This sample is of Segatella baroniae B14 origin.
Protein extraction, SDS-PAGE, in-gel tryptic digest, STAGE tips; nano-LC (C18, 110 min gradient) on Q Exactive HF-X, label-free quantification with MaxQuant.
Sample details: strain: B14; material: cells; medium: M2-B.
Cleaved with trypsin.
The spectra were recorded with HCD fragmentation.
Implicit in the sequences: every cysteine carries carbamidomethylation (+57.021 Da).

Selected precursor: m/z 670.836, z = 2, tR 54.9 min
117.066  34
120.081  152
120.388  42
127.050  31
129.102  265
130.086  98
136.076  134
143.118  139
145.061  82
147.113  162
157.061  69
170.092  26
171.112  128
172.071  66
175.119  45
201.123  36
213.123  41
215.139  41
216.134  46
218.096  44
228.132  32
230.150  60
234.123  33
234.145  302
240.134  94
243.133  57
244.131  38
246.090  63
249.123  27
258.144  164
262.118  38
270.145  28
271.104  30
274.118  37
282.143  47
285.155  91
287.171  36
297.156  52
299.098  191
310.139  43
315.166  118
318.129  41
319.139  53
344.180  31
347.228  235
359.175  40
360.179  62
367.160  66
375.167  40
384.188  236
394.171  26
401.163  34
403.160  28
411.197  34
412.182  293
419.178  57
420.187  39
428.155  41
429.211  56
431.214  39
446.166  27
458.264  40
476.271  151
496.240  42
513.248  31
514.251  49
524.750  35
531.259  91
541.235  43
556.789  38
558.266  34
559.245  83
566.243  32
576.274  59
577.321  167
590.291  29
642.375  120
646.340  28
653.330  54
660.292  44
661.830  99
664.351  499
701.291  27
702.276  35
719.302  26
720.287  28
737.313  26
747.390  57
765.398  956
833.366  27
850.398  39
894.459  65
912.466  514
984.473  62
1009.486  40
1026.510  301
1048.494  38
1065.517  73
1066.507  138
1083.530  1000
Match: SGIGNFTSTELSK
Confidence: confident
Elemental formula: C57H93N15O22; Intensity explained: 76%; Bond coverage: 11 of 12; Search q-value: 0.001; Species: Segatella baroniae; Observed mass: 1339.657 Da; Stretches of unproven order: S1-G2
Marked peaks:
117.066: a2
120.081: Imm-F
127.050: b2-H2O
129.102: y1-H2O
130.086: y1-NH3
143.118: GI-CO internal
145.061: b2
147.113: y1
171.112: GI internal
172.071: GN internal
201.123: LS internal
215.139: EL-CO internal
216.134: y2-H2O
228.132: GIG internal
230.150: a3
234.123: NF-CO internal
234.145: y2
240.134: b3-H2O
243.133: EL internal
249.123: FT internal
258.144: b3
262.118: NF internal
285.155: IGN internal
287.171: a4
297.156: b4-H2O
315.166: b4
318.129: STE internal
319.139: GNF internal
344.180: TEL internal
347.228: y3
411.197: b5-H2O
412.182: b5-NH3
419.178: TSTE internal
420.187: GNFT internal
429.211: b5
431.214: STEL internal
458.264: y4-H2O
476.271: y4
558.266: b6-H2O
559.245: b6-NH3
576.274: b6
577.321: y5
646.340: y6-H2O
660.292: b7-NH3
661.830: p-H2O++
664.351: y6
747.390: y7-H2O
765.398: y7
894.459: y8-H2O
912.466: y8
1009.486: y9-NH3
1026.510: y9
1065.517: y10-H2O
1066.507: y10-NH3
1083.530: y10